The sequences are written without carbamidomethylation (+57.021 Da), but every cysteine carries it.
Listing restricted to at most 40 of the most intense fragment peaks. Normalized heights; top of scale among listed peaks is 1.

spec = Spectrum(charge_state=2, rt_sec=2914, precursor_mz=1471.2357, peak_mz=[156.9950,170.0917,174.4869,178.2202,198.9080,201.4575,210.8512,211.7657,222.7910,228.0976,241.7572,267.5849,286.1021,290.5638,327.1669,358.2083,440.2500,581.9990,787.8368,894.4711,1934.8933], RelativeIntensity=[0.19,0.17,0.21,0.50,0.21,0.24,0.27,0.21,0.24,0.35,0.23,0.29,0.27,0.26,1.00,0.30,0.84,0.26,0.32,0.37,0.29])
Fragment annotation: 894.4711 (y8); 228.0976 (b2); 327.1669 (b3); 440.2500 (b4); 1934.8933 (b17)
Assignment: (ac)-ANVLMLDEPTNHLDLESITAFNNSLK, 35%
Neutral mass: 2940.457 Da

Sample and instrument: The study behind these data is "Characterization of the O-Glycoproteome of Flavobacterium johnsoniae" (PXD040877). Sampled organism(s): Flavobacterium johnsoniae UW101. Digestion of the proteins employed trypsin. Measurements were performed with Orbitrap Fusion Lumos as the instrument.